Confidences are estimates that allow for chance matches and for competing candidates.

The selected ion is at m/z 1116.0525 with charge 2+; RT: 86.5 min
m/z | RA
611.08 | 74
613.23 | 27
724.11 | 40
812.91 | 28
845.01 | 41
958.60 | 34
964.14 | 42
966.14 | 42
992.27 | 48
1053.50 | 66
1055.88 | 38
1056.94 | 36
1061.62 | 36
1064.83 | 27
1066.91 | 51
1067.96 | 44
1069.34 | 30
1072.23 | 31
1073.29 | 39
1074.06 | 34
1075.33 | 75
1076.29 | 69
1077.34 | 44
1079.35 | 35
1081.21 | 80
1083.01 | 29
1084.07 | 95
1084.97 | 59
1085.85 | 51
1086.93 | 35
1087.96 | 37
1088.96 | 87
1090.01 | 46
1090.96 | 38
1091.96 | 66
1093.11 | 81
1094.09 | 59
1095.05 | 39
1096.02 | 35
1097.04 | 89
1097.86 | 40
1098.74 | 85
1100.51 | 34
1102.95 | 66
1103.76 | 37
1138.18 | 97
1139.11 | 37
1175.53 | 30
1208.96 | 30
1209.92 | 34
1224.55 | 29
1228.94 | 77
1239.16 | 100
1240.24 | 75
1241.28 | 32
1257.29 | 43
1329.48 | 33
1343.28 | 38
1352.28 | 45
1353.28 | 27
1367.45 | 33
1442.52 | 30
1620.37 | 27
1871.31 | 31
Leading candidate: M(+15.99)LVYQDLLTGDELLSDSFR [fairly high, 90%]
Mods: oxidation on M1
Matched intensity: 27%
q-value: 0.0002
Precursor neutral mass: 2230.090 Da
Order not fixed by the main ion series: M1-L7, E12-L13, S15-R19
Labelled peaks:
611.08,y(5)
724.11,y(6)
966.14,y(8)
992.27,b(8)
1081.21,y(9)
1093.11,b(9)
1094.09,b(9)+i
1138.18,y(10)
1139.11,y(10)+i
1239.16,y(11)
1240.24,y(11)+i
1352.28,y(12)
1353.28,y(12)+i
1620.37,b(14)

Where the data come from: Protease: trypsin. Acquired with CID fragmentation. Fragment tolerance: 0.5 m/z.